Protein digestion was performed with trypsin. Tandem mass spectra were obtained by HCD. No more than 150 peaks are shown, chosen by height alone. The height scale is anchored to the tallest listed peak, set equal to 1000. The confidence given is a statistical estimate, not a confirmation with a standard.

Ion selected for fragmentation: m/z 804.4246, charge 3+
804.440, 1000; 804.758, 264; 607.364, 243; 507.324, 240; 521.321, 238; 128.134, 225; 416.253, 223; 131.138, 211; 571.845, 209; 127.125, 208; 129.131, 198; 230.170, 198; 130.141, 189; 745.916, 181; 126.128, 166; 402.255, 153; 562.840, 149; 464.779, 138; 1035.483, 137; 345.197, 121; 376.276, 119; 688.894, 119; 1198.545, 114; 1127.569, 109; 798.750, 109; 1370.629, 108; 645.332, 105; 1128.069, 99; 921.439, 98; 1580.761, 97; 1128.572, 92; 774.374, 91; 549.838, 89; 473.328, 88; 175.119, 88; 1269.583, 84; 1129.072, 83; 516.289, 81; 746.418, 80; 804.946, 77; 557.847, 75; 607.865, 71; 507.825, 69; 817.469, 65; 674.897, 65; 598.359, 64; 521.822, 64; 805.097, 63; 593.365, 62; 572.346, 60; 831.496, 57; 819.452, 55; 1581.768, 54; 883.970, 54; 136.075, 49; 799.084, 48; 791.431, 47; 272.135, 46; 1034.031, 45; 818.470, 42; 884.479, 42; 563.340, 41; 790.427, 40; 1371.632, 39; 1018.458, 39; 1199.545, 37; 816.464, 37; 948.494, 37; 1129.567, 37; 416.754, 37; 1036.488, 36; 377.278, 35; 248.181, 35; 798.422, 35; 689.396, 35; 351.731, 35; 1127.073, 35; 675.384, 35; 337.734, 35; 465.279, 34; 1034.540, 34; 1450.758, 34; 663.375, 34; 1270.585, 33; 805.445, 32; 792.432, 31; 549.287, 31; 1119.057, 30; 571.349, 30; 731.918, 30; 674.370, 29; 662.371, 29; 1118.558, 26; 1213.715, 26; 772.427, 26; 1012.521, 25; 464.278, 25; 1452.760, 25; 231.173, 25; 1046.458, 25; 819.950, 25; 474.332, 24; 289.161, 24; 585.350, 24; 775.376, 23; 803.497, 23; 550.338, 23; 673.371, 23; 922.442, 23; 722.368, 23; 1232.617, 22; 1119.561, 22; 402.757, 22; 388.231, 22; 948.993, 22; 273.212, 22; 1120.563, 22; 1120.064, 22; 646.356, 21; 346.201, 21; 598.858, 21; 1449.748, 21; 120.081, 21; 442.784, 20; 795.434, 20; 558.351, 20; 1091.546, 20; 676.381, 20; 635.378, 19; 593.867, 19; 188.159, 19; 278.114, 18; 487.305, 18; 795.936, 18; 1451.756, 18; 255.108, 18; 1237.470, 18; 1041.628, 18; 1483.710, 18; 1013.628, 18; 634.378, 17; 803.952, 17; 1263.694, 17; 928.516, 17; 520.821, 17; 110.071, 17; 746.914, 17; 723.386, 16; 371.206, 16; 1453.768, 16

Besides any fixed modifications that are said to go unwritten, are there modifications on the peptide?
Yes, a TMT 6/10/11-plex tag on the N-terminus and a TMT 6/10/11-plex tag on K2.

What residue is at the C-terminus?
R = arginine.

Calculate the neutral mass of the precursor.
2410.252 Da [(m/z − 1.00728) × 3].

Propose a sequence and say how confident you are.
[TMT6plex]-DK[TMT6plex]EPLTAYNFEEQVNR
Estimated probability: 99%

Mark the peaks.
Imm-F = 120.08, tag reporter = 126.13, tag reporter = 127.13, tag reporter = 128.13, tag reporter = 129.13, tag reporter = 130.14, tag reporter = 131.14, Imm-Y = 136.08, y1 = 175.12, intact tag = 230.17, intact tag iso1 = 231.17, y2-NH3 = 272.14, internal YN = 278.11, y2 = 289.16, b1 = 345.20, b1 iso1 = 346.20, b2(2+) = 351.73, y3-NH3 = 371.21, y3 = 388.23, b3(2+) = 416.25, b3(2+) iso1 = 416.75, b4(2+) = 464.78, b4(2+) iso1 = 465.28, internal K[TMT6plex]E = 487.31, y4 = 516.29, b5(2+) = 521.32, b5(2+) iso1 = 521.82, b6-H2O(2+) = 562.84, b6-H2O(2+) iso1 = 563.34, b6(2+) = 571.85, b6(2+) iso1 = 572.35, b7-H2O(2+) = 598.36, b7-H2O(2+) iso1 = 598.86, b7(2+) = 607.36, b7(2+) iso1 = 607.87, y5 = 645.33, b8(2+) = 688.89, b8(2+) iso1 = 689.40, b9(2+) = 745.92, b9(2+) iso1 = 746.42, b9(2+) iso2 = 746.91, y6 = 774.37, y6 iso1 = 775.38, p-H2O(3+) = 798.42, p-NH3(3+) = 798.75, p-NH3(3+) iso1 = 799.08, b10(2+) = 819.45, b10(2+) iso1 = 819.95, b3 = 831.50, b11(2+) = 883.97, b11(2+) iso1 = 884.48, y7 = 921.44, y7 iso1 = 922.44, b12(2+) = 948.49, b12(2+) iso1 = 948.99, b13(2+) = 1012.52, y8-NH3 = 1018.46, y15(2+) = 1034.03, y15(2+) iso1 = 1034.54, y8 = 1035.48, y8 iso1 = 1036.49, b5 = 1041.63, y9 = 1198.55, y9 iso1 = 1199.55, b7 = 1213.72, y10 = 1269.58, y10 iso1 = 1270.59, y11 = 1370.63, y11 iso1 = 1371.63, y12 = 1483.71, y13 = 1580.76, y13 iso1 = 1581.77
Apparently also in the isolation window: [TMT6plex]-DFGIQPVEDK[TMT6plex] [z=2] - y1 = 376.28, b3 = 549.29, b4 = 662.37, b5 = 790.43, y5 = 816.46